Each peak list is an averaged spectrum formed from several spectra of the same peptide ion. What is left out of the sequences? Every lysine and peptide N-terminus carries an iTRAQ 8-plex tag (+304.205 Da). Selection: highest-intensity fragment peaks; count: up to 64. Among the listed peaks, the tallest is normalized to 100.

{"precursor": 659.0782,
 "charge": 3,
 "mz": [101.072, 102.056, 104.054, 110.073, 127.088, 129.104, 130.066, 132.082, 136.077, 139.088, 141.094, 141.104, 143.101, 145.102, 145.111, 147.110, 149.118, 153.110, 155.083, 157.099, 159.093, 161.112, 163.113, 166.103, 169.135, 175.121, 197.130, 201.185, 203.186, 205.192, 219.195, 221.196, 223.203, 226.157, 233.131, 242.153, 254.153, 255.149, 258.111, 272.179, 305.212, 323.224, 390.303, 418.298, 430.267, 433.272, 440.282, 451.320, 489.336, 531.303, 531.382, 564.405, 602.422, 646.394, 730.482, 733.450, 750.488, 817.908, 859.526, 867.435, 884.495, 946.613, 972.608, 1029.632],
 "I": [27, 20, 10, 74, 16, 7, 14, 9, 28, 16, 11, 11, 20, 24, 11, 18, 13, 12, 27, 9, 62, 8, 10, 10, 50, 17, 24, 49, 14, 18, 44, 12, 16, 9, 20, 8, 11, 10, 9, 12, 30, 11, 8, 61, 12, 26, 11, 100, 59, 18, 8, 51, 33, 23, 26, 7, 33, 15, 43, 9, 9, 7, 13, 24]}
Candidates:
- LALQELGPVWIK [0.99]
Calculated monoisotopic mass: 1974.2127 Da; Intensity explained: 43%; Bond coverage: 10 of 11; Protein: Probable protein kinase UbiB (ubiB, P0A6A0); Order taken from the database: P8-V9
Fragment assignments: 451.320 y1; 564.405 y2; 750.488 y3; 946.613 y5; 418.298 b1; 489.336 b2; 602.422 b3; 730.482 b4; 859.526 b5; 972.608 b6; 1029.632 b7; 733.450 y3-17; 390.303 a1; 254.153 internal GPV; 101.072 imm(Q); 102.056 imm(E); 159.093 imm(W); 305.212 whole tag

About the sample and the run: Species of origin: Escherichia coli. These are HCD spectra.